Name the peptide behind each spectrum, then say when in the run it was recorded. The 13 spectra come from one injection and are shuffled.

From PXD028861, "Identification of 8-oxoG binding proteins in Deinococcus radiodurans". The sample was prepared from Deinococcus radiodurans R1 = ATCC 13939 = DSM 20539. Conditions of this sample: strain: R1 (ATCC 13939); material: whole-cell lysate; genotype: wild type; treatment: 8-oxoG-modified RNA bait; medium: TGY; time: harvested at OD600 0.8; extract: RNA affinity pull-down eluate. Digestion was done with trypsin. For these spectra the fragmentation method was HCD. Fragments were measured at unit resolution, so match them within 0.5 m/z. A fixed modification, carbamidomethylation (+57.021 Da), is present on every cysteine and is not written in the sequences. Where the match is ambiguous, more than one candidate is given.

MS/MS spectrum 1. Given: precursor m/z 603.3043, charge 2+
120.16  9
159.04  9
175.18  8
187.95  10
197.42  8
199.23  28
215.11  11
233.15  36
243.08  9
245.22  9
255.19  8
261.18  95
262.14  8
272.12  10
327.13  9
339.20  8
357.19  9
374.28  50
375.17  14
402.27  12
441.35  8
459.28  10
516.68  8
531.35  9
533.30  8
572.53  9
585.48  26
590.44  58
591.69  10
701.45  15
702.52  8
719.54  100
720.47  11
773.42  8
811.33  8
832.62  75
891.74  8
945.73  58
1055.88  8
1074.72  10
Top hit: MELIEGMLNR
Assignment confidence: 0.99
What each peak is: 175.18 y1+, 402.27 y3+, 533.30 y4+, 590.44 y5+, 719.54 y6+, 832.62 y7+, 945.73 y8+, 1074.72 y9+, 261.18 b2+, 374.28 b3+, 701.45 y6-H2O+, 243.08 b2-H2O+, 233.15 a2+, 375.17 b3+ 13C, 720.47 y6+ 13C
RT: 82.5 min

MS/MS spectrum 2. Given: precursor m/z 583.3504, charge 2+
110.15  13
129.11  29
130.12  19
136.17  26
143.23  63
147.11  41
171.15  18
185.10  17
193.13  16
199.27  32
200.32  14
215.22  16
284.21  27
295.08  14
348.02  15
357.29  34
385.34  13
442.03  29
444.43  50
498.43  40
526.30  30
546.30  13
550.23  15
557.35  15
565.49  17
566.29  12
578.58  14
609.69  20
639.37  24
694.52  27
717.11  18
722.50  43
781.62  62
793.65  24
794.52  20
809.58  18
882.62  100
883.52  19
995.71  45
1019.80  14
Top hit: GIITSHLSPLK
Assignment confidence: 0.99
What each peak is: 147.11 y1+, 357.29 y3+, 444.43 y4+, 557.35 y5+, 694.52 y6+, 348.02 y6++, 781.62 y7+, 882.62 y8+, 442.03 y8++, 995.71 y9+, 498.43 y9++, 171.15 b2+, 284.21 b3+, 385.34 b4+, 722.50 b7+, 809.58 b8+, 1019.80 b10+, 129.11 y1-H2O+, 143.23 a2+, 110.15 immonium H, 883.52 y8+ 13C
RT: 57.6 min

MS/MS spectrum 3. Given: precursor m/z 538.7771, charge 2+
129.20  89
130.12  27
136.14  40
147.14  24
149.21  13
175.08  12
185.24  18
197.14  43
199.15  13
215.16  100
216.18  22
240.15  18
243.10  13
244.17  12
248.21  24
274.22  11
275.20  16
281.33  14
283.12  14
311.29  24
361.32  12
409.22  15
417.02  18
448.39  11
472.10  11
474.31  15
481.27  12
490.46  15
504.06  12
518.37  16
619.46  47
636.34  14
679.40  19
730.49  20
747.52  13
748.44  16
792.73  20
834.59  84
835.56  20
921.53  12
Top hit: EISQEEITK
Assignment confidence: 0.99
What each peak is: 147.14 y1+, 248.21 y2+, 361.32 y3+, 490.46 y4+, 619.46 y5+, 747.52 y6+, 834.59 y7+, 474.31 y8++, 243.10 b2+, 129.20 y1-H2O+, 730.49 y6-NH3+, 215.16 a2+, 835.56 y7+ 13C
RT: 31.2 min

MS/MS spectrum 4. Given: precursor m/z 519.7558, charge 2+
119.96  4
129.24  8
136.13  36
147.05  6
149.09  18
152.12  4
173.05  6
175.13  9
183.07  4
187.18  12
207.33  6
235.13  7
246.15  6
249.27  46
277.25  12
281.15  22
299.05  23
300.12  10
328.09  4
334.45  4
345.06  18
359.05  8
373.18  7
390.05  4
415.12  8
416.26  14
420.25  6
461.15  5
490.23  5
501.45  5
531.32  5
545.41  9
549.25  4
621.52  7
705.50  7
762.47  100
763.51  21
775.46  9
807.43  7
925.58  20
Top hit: LYGCEAVAR
Assignment confidence: 0.99
What each peak is: 175.13 y1+, 246.15 y2+, 345.06 y3+, 416.26 y4+, 545.41 y5+, 705.50 y6+, 762.47 y7+, 925.58 y8+, 277.25 b2+, 334.45 b3+, 775.46 b7-H2O+, 249.27 a2+, 136.13 immonium Y, 763.51 y7+ 13C
RT: 36.7 min

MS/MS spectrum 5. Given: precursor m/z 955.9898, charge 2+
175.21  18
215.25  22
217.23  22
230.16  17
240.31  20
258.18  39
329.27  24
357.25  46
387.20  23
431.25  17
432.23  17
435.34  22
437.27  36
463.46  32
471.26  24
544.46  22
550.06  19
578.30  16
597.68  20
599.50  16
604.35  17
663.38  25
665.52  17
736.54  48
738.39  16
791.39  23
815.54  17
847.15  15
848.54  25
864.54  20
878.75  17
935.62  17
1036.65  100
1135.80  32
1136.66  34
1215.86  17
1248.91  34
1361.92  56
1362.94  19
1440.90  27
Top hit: YGDTLLLVTAQASDTQSK
Assignment confidence: 0.99
What each peak is: 463.46 y4+, 578.30 y5+, 665.52 y6+, 736.54 y7+, 864.54 y8+, 935.62 y9+, 1036.65 y10+, 1135.80 y11+, 1248.91 y12+, 1361.92 y13+, 738.39 y14++, 437.27 b4+, 663.38 b6+, 217.23 y2-NH3+, 1362.94 y13+ 13C
RT: 80.8 min

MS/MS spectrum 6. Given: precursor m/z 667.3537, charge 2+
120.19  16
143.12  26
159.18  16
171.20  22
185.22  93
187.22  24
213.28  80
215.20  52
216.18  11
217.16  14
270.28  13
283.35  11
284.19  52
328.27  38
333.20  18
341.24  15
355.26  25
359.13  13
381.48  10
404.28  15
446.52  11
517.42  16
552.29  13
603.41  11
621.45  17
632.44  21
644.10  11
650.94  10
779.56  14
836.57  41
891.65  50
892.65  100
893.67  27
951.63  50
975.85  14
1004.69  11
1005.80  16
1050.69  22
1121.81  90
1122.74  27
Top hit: LVAVDGFDIADAK
Assignment confidence: 0.99
What each peak is: 333.20 y3+, 404.28 y4+, 517.42 y5+, 632.44 y6+, 779.56 y7+, 836.57 y8+, 951.63 y9+, 1050.69 y10+, 1121.81 y11+, 213.28 b2+, 284.19 b3+, 381.48 y7-H2O++, 185.22 a2+, 355.26 a4+, 120.19 immonium F, 1122.74 y11+ 13C
RT: 81.6 min

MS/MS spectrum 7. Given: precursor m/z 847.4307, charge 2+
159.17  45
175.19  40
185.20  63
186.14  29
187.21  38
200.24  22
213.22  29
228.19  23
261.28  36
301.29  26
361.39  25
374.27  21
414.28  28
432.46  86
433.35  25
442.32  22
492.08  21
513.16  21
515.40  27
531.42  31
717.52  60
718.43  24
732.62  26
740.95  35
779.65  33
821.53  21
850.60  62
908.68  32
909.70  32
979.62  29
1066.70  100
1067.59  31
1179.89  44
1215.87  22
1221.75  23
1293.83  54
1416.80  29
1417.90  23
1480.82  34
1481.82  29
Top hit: TLWNLSEAQLAEYR
Assignment confidence: 0.99
What each peak is: 175.19 y1+, 779.65 y6+, 850.60 y7+, 979.62 y8+, 1066.70 y9+, 1179.89 y10+, 1293.83 y11+, 515.40 b4+, 187.21 a2+, 159.17 immonium W, 1067.59 y9+ 13C
RT: 94.4 min

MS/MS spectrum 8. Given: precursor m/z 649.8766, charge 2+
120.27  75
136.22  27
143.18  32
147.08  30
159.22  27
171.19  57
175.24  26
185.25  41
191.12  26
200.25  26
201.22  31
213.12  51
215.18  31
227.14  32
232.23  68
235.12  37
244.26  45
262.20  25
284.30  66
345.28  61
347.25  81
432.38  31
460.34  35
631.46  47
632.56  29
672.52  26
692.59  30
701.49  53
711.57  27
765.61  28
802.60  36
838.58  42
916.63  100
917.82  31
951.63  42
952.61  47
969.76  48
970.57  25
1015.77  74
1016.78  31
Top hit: VAIVNSAWITPK
Assignment confidence: 0.99
What each peak is: 147.08 y1+, 244.26 y2+, 345.28 y3+, 802.60 y7+, 916.63 y8+, 1015.77 y9+, 171.19 b2+, 284.30 b3+, 143.18 a2+, 159.22 immonium W, 917.82 y8+ 13C, 1016.78 y9+ 13C
RT: 75.1 min

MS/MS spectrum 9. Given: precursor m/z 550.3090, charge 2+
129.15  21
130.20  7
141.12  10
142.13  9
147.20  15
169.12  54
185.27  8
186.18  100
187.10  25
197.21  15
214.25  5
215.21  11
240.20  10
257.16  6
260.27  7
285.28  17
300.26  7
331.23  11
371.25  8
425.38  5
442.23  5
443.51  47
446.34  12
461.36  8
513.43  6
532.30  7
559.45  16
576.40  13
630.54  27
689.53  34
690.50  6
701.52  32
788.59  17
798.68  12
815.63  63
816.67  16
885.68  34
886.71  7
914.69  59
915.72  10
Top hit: GQVNAALDALK
Assignment confidence: 0.99
What each peak is: 147.20 y1+, 260.27 y2+, 331.23 y3+, 446.34 y4+, 559.45 y5+, 630.54 y6+, 701.52 y7+, 815.63 y8+, 914.69 y9+, 186.18 b2+, 285.28 b3+, 129.15 y1-H2O+, 169.12 b2-NH3+, 257.16 a3+, 371.25 a4+, 816.67 y8+ 13C, 915.72 y9+ 13C
RT: 59.0 min

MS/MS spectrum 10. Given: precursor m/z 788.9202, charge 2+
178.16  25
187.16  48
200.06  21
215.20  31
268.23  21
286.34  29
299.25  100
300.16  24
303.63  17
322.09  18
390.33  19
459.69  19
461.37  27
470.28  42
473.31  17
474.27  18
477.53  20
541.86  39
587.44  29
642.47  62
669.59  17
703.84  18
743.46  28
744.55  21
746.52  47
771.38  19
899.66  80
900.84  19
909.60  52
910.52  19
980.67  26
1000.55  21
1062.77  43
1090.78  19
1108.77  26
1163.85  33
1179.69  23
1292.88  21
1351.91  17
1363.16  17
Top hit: TLAQTYGVTPEQLR
Assignment confidence: 0.99
What each peak is: 642.47 y5+, 743.46 y6+, 899.66 y8+, 1062.77 y9+, 1163.85 y10+, 215.20 b2+, 286.34 b3+, 268.23 b3-H2O+, 187.16 a2+, 900.84 y8+ 13C
RT: 65.6 min

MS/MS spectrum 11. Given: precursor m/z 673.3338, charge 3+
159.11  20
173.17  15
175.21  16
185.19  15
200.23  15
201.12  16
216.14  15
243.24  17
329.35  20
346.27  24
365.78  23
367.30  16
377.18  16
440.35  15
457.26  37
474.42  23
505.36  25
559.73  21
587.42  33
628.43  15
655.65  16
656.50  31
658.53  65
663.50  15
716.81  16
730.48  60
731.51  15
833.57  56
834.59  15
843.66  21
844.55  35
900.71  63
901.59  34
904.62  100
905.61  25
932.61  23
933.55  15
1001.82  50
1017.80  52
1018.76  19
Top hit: KLSEVVM(ox)ELENPQQSDR
Assignment confidence: 0.99
What each peak is: 175.21 y1+, 377.18 y3+, 505.36 y4+, 730.48 y6+, 365.78 y6++, 844.55 y7+, 329.35 b3+, 656.50 b6+, 932.61 b8+, 440.35 b4-H2O+, 933.55 b8+ 13C
RT: 71.6 min

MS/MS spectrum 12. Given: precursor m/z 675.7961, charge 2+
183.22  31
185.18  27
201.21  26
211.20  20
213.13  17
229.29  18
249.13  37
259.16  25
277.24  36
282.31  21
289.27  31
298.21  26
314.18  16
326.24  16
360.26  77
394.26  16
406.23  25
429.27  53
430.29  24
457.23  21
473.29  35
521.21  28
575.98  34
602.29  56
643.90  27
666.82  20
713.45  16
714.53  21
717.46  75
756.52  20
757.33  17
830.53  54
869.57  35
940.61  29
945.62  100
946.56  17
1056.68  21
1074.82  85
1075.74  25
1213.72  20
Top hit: M(ox)EEDLDEIAGGR
Assignment confidence: 0.99
What each peak is: 289.27 y3+, 360.26 y4+, 473.29 y5+, 717.46 y7+, 830.53 y8+, 945.62 y9+, 277.24 b2+, 406.23 b3+, 521.21 b4+, 1056.68 y10-H2O+, 259.16 b2-H2O+, 249.13 a2+, 602.29 y6+ or y11++, 666.82 prec-H2O++, 946.56 y9+ 13C
RT: 54.0 min

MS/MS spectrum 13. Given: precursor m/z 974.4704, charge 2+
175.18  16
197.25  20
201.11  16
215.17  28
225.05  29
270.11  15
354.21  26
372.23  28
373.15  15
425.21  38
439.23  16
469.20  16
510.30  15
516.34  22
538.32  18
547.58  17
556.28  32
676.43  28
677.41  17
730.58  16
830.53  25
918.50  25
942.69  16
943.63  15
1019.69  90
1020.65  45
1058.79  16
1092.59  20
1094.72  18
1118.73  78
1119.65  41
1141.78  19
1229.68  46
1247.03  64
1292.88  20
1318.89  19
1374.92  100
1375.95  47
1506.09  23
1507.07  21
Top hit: ELEAMGAQVTIEEDGTVR
Assignment confidence: 0.99
What each peak is: 175.18 y1+, 547.58 y5+, 676.43 y6+, 918.50 y8+, 1019.69 y9+, 510.30 y9++, 1118.73 y10+, 1247.03 y11+, 1374.92 y13+, 1506.09 y14+, 372.23 b3+, 830.53 b8+, 354.21 b3-H2O+, 425.21 b4-H2O+, 556.28 b5-H2O+, 215.17 a2+, 1020.65 y9+ 13C, 1119.65 y10+ 13C, 1375.95 y13+ 13C, 1507.07 y14+ 13C
RT: 75.5 min